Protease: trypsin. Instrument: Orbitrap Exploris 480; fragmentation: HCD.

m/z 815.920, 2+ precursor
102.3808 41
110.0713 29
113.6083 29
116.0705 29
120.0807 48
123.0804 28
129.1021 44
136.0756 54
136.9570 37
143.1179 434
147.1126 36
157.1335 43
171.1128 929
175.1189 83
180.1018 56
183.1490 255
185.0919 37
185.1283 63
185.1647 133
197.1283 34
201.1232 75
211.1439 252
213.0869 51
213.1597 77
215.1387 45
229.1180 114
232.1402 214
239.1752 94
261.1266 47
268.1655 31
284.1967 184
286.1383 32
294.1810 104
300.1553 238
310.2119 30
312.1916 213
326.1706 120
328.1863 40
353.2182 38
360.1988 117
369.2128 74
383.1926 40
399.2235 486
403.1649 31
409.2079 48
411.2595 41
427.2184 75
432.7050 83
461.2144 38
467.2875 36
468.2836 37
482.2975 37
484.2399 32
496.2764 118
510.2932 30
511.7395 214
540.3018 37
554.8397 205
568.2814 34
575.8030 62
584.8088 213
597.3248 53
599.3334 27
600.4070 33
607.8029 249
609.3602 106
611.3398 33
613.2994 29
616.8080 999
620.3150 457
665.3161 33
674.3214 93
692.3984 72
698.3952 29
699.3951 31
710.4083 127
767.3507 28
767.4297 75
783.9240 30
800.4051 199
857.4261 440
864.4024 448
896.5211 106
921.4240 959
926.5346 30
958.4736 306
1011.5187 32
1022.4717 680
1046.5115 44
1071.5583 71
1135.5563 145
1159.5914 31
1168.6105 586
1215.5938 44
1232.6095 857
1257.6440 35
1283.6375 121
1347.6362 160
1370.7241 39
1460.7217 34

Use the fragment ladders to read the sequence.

The precursor sits at m/z 815.920 with charge 2+, so the neutral mass is 1629.825 Da.

y series, C-terminal end first, starting from the mass of water plus a proton (19.018):
y1 175.1189: +156.1011 = R
y2 232.1402: +57.0213 = G
y3 360.1988: +128.0586 = Q
y5 620.3150: +260.1162 = possibly L/I + M(+15.99), or P + Y
y6 767.3507: +147.0357 = M(+15.99)
y7 864.4024: +97.0517 = P
y8 921.4240: +57.0216 = G
y9 1022.4717: +101.0477 = T
y10 1135.5563: +113.0846 = L/I
y11 1232.6095: +97.0532 = P
y12 1347.6362: +115.0267 = D
y13 1460.7217: +113.0855 = L/I
Gap from the last y ion to MH+: 170.11 = possibly A + V, or G + L/I

b ions: N-terminus first, starting mass one proton (1.007):
b2 171.1128: +170.1055 = possibly A + V, or G + L/I
b3 284.1967: +113.0839 = L/I
b4 399.2235: +115.0268 = D
b5 496.2764: +97.0529 = P
b6 609.3602: +113.0838 = L/I
b7 710.4083: +101.0481 = T
b8 767.4297: +57.0214 = G
b10 1011.5187: +244.0890 = possibly D + E, or M(+15.99) + P

Partial sequence: <170.1055>LDPLTGPM[Oxidation]<260.1162>QGR. Read L as L or I.

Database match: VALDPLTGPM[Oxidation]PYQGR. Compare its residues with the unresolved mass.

The gap of 170.1055 is VA, calculated 170.106.
The gap of 260.1162 is PY, calculated 260.116.
The peptide's calculated mass is 1629.818 Da.

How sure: 90%
What each peak is: imm Y at 136.0756; a2 at 143.1179; int. AL-CO at 157.1335; b2 at 171.1128; y1 at 175.1189; int. PL-CO at 183.1490; int. DP-CO at 185.0919; int. AL at 185.1283; int. LT-H2O at 197.1283; int. LD-CO at 201.1232; int. PL at 211.1439; int. DP at 213.0869; int. LT at 215.1387; int. LD at 229.1180; y2 at 232.1402; b3 at 284.1967; int. PLT-H2O at 294.1810; int. ALD at 300.1553; int. PLT at 312.1916; int. LDP at 326.1706; y3 at 360.1988; int. PLTG at 369.2128; b4 at 399.2235; int. TGPM[Oxidation] at 403.1649; int. DPLT at 427.2184; y7^2 at 432.7050; y8^2 at 461.2144; a5 at 468.2836; b5 at 496.2764; y9^2 at 511.7395; y10^2 at 568.2814; y11-CH4SO^2 at 584.8088; y11-H2O^2 at 607.8029; b6 at 609.3602; int. PLTGPM[Oxidation] at 613.2994; y11^2 at 616.8080; y5 at 620.3150; y12-H2O^2 at 665.3161; y12^2 at 674.3214; b7-H2O at 692.3984; b7 at 710.4083; y6 at 767.3507; b8 at 767.4297; y7-CH4SO at 800.4051; y8-CH4SO at 857.4261; y7 at 864.4024; y8 at 921.4240; y9-CH4SO at 958.4736; b10 at 1011.5187; y9 at 1022.4717; y10-CH4SO at 1071.5583; y10 at 1135.5563; y11-CH4SO at 1168.6105; y11 at 1232.6095; y12-CH4SO at 1283.6375; y12 at 1347.6362; y13 at 1460.7217